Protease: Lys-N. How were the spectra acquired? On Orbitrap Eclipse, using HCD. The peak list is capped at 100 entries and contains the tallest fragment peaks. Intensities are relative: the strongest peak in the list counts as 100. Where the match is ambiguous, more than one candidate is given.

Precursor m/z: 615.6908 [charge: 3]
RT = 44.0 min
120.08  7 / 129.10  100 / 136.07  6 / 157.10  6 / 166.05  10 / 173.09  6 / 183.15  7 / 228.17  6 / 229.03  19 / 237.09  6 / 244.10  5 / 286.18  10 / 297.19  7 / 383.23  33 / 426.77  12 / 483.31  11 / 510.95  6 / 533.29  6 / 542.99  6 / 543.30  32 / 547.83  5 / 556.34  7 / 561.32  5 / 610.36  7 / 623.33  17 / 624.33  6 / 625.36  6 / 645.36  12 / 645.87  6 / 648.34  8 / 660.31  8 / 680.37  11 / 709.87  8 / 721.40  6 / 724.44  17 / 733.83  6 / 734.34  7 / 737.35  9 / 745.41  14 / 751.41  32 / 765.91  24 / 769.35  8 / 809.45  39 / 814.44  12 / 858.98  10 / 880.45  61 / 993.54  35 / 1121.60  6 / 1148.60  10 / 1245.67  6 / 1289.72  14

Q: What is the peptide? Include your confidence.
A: KVKAEPAKIEAFRASLS - confident

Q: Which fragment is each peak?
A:
immonium F	120.08
b(2)+	228.17
internal-PAK	297.19
b(8)++	426.77
b(9)++	483.31
y(5)+	533.29
b(10)++	547.83
b(5)+	556.34
y(10)++	561.32
internal-PAKIEA	610.36
y(12)++	645.36
y(6)+	680.37
b(7)+	724.44
y(14)++	745.41
y(7)+	751.41
y(15)++	809.45
y(16)++	858.98
y(8)+	880.45
y(9)+	993.54
y(12)+	1289.72